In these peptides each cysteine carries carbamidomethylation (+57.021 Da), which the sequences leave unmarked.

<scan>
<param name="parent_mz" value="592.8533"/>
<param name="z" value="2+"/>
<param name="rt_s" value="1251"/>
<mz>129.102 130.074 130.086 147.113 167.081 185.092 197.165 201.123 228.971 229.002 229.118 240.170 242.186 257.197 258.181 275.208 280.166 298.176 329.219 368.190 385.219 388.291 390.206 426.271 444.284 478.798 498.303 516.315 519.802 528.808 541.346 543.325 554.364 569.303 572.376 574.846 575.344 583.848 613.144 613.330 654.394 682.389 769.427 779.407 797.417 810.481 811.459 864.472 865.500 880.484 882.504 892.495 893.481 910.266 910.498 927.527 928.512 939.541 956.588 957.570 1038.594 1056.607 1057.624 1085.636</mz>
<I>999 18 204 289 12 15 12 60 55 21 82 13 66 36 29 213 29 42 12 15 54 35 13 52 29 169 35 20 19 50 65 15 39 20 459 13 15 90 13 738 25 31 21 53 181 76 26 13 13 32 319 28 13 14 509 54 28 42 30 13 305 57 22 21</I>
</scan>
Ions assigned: 147.113 -> y1; 275.208 -> y2; 388.291 -> y3; 572.376 -> y5; 956.588 -> y8; 478.798 -> y8²⁺; 1085.636 -> y9; 229.118 -> b2; 498.303 -> b4; 613.330 -> b5; 797.417 -> b7; 910.498 -> b8; 1038.594 -> b9; 519.802 -> b9²⁺; 129.102 -> y1-H2O; 130.086 -> y1-NH3; 257.197 -> y2-H2O; 258.181 -> y2-NH3; 554.364 -> y5-H2O; 779.407 -> b7-H2O; 390.206 -> b7-H2O²⁺; 892.495 -> b8-H2O; 201.123 -> a2; 882.504 -> a8; 583.848 -> parent-H2O²⁺; 167.081 -> PS-H2O internal; 185.092 -> PS internal; 242.186 -> LK internal; 280.166 -> PSL-H2O internal; 298.176 -> PSL internal; 329.219 -> SLK internal; 385.219 -> IRD internal; 426.271 -> PSLK internal
Best match: VEIRDPSLKK
Certainty: fairly high, 95%
Not ruled out: none close
Modified residues: none; Elemental formula: C52H93N15O16; Monoisotopic mass: 1183.6925 Da; Mass error: -0.4 ppm; Explained intensity: 86%; Cleavages seen: 7 of 9; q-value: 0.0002; Precursor neutral mass: 1183.692 Da; Residues the ladder does not order: I3-R4, P6-S7

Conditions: Sample details: organism: Metallosphaera javensis; material: whole cells; treatment: none (host monoculture). Peptides were generated by digestion with trypsin. The fragmentation method was HCD, and the measurements were made on Orbitrap Exploris 480.